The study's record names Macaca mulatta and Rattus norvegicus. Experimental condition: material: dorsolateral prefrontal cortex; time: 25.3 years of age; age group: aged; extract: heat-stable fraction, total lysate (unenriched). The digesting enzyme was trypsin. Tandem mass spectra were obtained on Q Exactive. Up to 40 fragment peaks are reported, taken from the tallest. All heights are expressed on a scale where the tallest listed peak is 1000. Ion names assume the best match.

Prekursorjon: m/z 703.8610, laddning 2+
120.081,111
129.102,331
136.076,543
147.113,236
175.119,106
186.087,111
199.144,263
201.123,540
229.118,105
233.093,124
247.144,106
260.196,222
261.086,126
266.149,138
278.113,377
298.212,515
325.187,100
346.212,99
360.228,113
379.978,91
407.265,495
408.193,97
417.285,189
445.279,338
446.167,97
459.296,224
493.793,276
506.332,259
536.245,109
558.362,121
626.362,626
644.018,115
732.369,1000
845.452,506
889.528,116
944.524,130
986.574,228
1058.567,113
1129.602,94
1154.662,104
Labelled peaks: y1-H2O = 129.102, imm. Y = 136.076, y1 = 147.113, b2-NH3 = 261.086, b2 = 278.113, internal PVQ = 325.187, y4 = 408.193, b4-NH3 = 446.167, y5 = 536.245, y7 = 732.369, y8 = 845.452, y9 = 944.524, y10 = 1058.567, y11 = 1129.602
Sequences that fit: {"YNANVLPVQCTGK": "firm, 99%"}
Mods: none; Formula: C61H99N17O19S; Precursor mass error: +3.6 ppm; Explained intensity: 40%; Observed mass: 1405.707 Da